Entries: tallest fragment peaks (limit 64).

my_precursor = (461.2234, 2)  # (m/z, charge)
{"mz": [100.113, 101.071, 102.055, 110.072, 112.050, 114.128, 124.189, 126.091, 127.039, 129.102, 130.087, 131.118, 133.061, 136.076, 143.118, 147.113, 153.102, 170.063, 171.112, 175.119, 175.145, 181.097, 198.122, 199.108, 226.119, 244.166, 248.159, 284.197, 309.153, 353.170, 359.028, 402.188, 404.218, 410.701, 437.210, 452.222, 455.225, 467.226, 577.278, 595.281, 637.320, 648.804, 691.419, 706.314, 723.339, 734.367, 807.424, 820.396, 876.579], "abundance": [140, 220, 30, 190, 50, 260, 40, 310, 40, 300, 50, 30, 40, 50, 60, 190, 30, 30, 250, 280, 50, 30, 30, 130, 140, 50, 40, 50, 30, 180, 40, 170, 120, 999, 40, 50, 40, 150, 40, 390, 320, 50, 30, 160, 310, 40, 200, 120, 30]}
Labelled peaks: 175.119 y1 +R, 467.226 y3 +YE, 595.281 y4 +Q, 723.339 y5 +Q, 820.396 y6 +P, 410.701 y6²⁺, 199.108 b2 +TP, 455.225 b4 +QQ, 577.278 y4-H2O, 706.314 y5-NH3, 353.170 y5-H2O²⁺, 402.188 y6-NH3²⁺, 181.097 b2-H2O, 309.153 b3-H2O, 437.210 b4-H2O, 171.112 a2, 452.222 p-H2O²⁺, 198.122 PQ-CO internal, 226.119 PQ internal, 101.071 Q immonium, 102.055 E immonium, 136.076 Y immonium
Sequence: TPQQYER (99%)
Mods: none; Molecular formula: C39H60N12O14; Matched intensity: 58%; Protein's organism: Mus musculus; Precursor neutral mass: 920.432 Da

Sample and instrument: The sample material stems from Mus musculus. Sample details: material: brain. The protease used was trypsin. MS/MS acquired on Q Exactive.